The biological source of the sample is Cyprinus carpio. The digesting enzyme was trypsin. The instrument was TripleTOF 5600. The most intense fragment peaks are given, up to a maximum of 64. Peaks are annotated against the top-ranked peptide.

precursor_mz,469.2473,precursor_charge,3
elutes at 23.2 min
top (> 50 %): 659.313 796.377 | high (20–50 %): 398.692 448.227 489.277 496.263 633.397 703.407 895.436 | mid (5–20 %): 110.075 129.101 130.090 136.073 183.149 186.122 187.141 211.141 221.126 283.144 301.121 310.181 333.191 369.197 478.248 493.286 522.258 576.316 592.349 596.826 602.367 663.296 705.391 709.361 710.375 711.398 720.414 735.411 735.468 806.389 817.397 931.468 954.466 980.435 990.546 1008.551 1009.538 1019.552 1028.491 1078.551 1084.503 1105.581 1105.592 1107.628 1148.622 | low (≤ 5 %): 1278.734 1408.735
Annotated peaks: {"y3": 333.191, "y5": 659.313, "y6": 796.377, "y6²⁺": 398.692, "y7": 895.436, "y7²⁺": 448.227, "y9": 1105.581, "y9³⁺": 369.197, "y4-H2O": 478.248, "y8-NH3²⁺": 496.263, "b3-H2O": 283.144, "b5-H2O": 493.286, "b6-H2O": 592.349}
ID: QTAPLVHYYSAR [strong, 90%]
Mods: none
Molecular formula: C64H96N18O18
Calculated monoisotopic mass: 1404.7150 Da
Intensity explained: 42%
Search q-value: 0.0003
Organism: Cyprinus carpio
Observed mass: 1404.720 Da
Stretches of unproven order: Q1-A3, P4-L5, S10-R12